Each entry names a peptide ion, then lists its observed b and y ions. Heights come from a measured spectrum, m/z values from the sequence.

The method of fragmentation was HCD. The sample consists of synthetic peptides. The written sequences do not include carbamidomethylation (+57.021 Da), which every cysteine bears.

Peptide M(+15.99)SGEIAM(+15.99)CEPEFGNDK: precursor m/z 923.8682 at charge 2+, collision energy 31
mass=147.113; abundance=46; id=y1
mass=235.075; abundance=410; id=b2
mass=262.140; abundance=71; id=y2
mass=292.096; abundance=93; id=b3
mass=376.183; abundance=53; id=y3
mass=421.139; abundance=561; id=b4
mass=433.204; abundance=293; id=y4
mass=534.223; abundance=144; id=b5
mass=580.273; abundance=366; id=y5
mass=605.260; abundance=70; id=b6
mass=621.742; abundance=37; id=y10^2
mass=657.260; abundance=25; id=y11^2
mass=709.315; abundance=47; id=y6
mass=713.802; abundance=21; id=y12^2
mass=752.295; abundance=42; id=b7
mass=806.368; abundance=1000; id=y7
mass=806.835; abundance=18; id=y14^2
mass=935.411; abundance=147; id=y8
mass=1041.369; abundance=47; id=b9
mass=1095.441; abundance=338; id=y9
mass=1242.477; abundance=325; id=y10
mass=1313.514; abundance=521; id=y11
mass=1414.532; abundance=22; id=b12
mass=1426.598; abundance=145; id=y12
mass=1612.662; abundance=35; id=y14

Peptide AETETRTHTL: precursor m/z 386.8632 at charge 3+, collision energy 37
mass=132.102; abundance=597; id=y1
mass=201.087; abundance=661; id=b2
mass=233.150; abundance=902; id=y2
mass=370.208; abundance=195; id=y3
mass=471.256; abundance=145; id=y4
mass=728.405; abundance=1000; id=y6
mass=857.448; abundance=413; id=y7

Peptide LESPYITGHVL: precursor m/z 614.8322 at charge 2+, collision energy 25
mass=132.102; abundance=14; id=y1
mass=231.170; abundance=37; id=y2
mass=243.134; abundance=931; id=b2
mass=330.166; abundance=402; id=b3
mass=368.229; abundance=38; id=y3
mass=401.727; abundance=51; id=y7^2
mass=425.251; abundance=124; id=y4
mass=427.219; abundance=9; id=b4
mass=450.253; abundance=639; id=y8^2
mass=493.769; abundance=1000; id=y9^2
mass=499.751; abundance=29; id=b9^2
mass=526.298; abundance=390; id=y5
mass=549.285; abundance=61; id=b10^2
mass=558.290; abundance=29; id=y10^2
mass=590.282; abundance=46; id=b5
mass=639.382; abundance=214; id=y6
mass=703.366; abundance=68; id=b6
mass=802.446; abundance=164; id=y7
mass=804.414; abundance=17; id=b7
mass=899.499; abundance=748; id=y8
mass=986.531; abundance=882; id=y9
mass=998.494; abundance=15; id=b9
mass=1097.563; abundance=30; id=b10
mass=1115.573; abundance=103; id=y10

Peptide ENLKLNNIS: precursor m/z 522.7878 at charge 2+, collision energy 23
mass=106.050; abundance=41; id=y1
mass=219.134; abundance=122; id=y2
mass=244.093; abundance=156; id=b2
mass=333.177; abundance=13; id=y3
mass=357.177; abundance=67; id=b3
mass=413.725; abundance=266; id=b7^2
mass=470.267; abundance=139; id=b8^2
mass=485.272; abundance=16; id=b4
mass=560.304; abundance=31; id=y5
mass=598.356; abundance=31; id=b5
mass=688.399; abundance=147; id=y6
mass=712.399; abundance=65; id=b6
mass=801.483; abundance=107; id=y7
mass=826.442; abundance=1000; id=b7
mass=915.526; abundance=15; id=y8
mass=939.526; abundance=25; id=b8

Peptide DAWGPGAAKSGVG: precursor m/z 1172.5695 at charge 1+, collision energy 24
mass=447.256; abundance=247; id=y5
mass=518.293; abundance=316; id=y6
mass=655.283; abundance=312; id=b7
mass=726.321; abundance=497; id=b8
mass=743.405; abundance=563; id=y9
mass=800.426; abundance=823; id=y10
mass=854.416; abundance=157; id=b9
mass=941.448; abundance=575; id=b10
mass=986.505; abundance=424; id=y11
mass=1057.542; abundance=620; id=y12
mass=1097.537; abundance=1000; id=b12

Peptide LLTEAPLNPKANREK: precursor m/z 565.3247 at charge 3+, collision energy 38
mass=147.113; abundance=186; id=y1
mass=227.175; abundance=327; id=b2
mass=276.155; abundance=13; id=y2
mass=328.223; abundance=35; id=b3
mass=373.219; abundance=46; id=y6^2
mass=421.746; abundance=211; id=y7^2
mass=432.257; abundance=36; id=y3
mass=478.767; abundance=261; id=y8^2
mass=528.303; abundance=26; id=b5
mass=535.309; abundance=81; id=y9^2
mass=546.299; abundance=106; id=y4
mass=574.837; abundance=51; id=b11^2
mass=583.836; abundance=844; id=y10^2
mass=617.337; abundance=285; id=y5
mass=619.354; abundance=418; id=y11^2
mass=683.875; abundance=100; id=y12^2
mass=734.399; abundance=221; id=y13^2
mass=745.432; abundance=101; id=y6
mass=790.941; abundance=25; id=y14^2
mass=842.484; abundance=1000; id=y7
mass=956.527; abundance=284; id=y8
mass=1069.611; abundance=132; id=y9
mass=1166.664; abundance=250; id=y10
mass=1237.701; abundance=50; id=y11

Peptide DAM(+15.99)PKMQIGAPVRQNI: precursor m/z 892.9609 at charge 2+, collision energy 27
mass=187.071; abundance=46; id=b2
mass=334.107; abundance=70; id=b3
mass=530.305; abundance=55; id=y4
mass=690.295; abundance=83; id=b6
mass=726.411; abundance=1000; id=y13^2
mass=726.426; abundance=1000; id=y6
mass=770.392; abundance=39; id=b14^2
mass=797.463; abundance=54; id=y7
mass=799.929; abundance=148; id=y14^2
mass=818.354; abundance=109; id=b7
mass=827.414; abundance=115; id=b15^2
mass=835.447; abundance=366; id=y15^2
mass=854.484; abundance=379; id=y8
mass=931.438; abundance=95; id=b8
mass=967.568; abundance=155; id=y9
mass=1059.496; abundance=75; id=b10
mass=1095.627; abundance=176; id=y10
mass=1226.667; abundance=204; id=y11
mass=1451.815; abundance=88; id=y13

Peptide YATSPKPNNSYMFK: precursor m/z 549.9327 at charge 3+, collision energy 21
mass=147.113; abundance=11; id=y1
mass=235.108; abundance=265; id=b2
mass=294.181; abundance=6; id=y2
mass=336.155; abundance=37; id=b3
mass=423.187; abundance=9; id=b4
mass=425.222; abundance=5; id=y3
mass=487.241; abundance=4; id=b9^2
mass=500.731; abundance=8; id=y8^2
mass=564.779; abundance=8; id=y9^2
mass=588.285; abundance=8; id=y4
mass=612.288; abundance=4; id=b11^2
mass=613.305; abundance=181; id=y10^2
mass=656.821; abundance=160; id=y11^2
mass=675.317; abundance=12; id=y5
mass=707.345; abundance=1000; id=y12^2
mass=742.864; abundance=220; id=y13^2
mass=751.343; abundance=8; id=b13^2
mass=789.360; abundance=5; id=y6
mass=1000.456; abundance=23; id=y8

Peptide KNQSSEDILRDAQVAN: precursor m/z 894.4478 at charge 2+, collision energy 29
mass=133.061; abundance=80; id=y1
mass=243.145; abundance=196; id=b2
mass=371.204; abundance=107; id=b3
mass=643.820; abundance=161; id=b11^2
mass=679.339; abundance=232; id=b12^2
mass=743.368; abundance=995; id=b13^2
mass=773.379; abundance=144; id=y14^2
mass=773.390; abundance=144; id=y7
mass=789.337; abundance=263; id=b7
mass=792.902; abundance=1000; id=b14^2
mass=828.421; abundance=891; id=b15^2
mass=830.400; abundance=66; id=y15^2
mass=902.421; abundance=112; id=b8
mass=999.558; abundance=269; id=y9
mass=1015.505; abundance=136; id=b9
mass=1114.585; abundance=145; id=y10
mass=1171.607; abundance=98; id=b10
mass=1286.634; abundance=105; id=b11
mass=1330.660; abundance=184; id=y12
mass=1357.671; abundance=77; id=b12
mass=1417.692; abundance=177; id=y13
mass=1545.750; abundance=90; id=y14

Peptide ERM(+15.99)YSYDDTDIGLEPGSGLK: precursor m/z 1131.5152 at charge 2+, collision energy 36
mass=147.113; abundance=120; id=y1
mass=260.197; abundance=24; id=y2
mass=317.218; abundance=133; id=y3
mass=404.250; abundance=77; id=y4
mass=461.272; abundance=99; id=y5
mass=558.325; abundance=1000; id=y6
mass=687.367; abundance=57; id=y7
mass=857.473; abundance=90; id=y9
mass=961.372; abundance=70; id=b7
mass=970.557; abundance=80; id=y10
mass=1076.399; abundance=42; id=b8
mass=1292.474; abundance=86; id=b10

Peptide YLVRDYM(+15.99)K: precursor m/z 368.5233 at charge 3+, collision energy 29
mass=147.113; abundance=660; id=y1
mass=277.155; abundance=71; id=b2
mass=294.148; abundance=97; id=y2
mass=364.673; abundance=82; id=y5^2
mass=414.208; abundance=1000; id=y6^2
mass=457.212; abundance=162; id=y3
mass=470.750; abundance=949; id=y7^2
mass=572.238; abundance=65; id=y4
mass=647.351; abundance=625; id=b5
mass=728.340; abundance=96; id=y5
mass=827.408; abundance=27; id=y6

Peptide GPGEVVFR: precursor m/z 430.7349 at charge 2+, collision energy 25
mass=155.081; abundance=330; id=b2
mass=175.119; abundance=65; id=y1
mass=212.103; abundance=137; id=b3
mass=322.187; abundance=119; id=y2
mass=341.146; abundance=172; id=b4
mass=353.698; abundance=3; id=y6^2
mass=402.224; abundance=585; id=y7^2
mass=421.256; abundance=352; id=y3
mass=440.214; abundance=53; id=b5
mass=520.324; abundance=608; id=y4
mass=539.282; abundance=13; id=b6
mass=649.367; abundance=172; id=y5
mass=686.351; abundance=4; id=b7
mass=706.388; abundance=1000; id=y6
mass=803.441; abundance=3; id=y7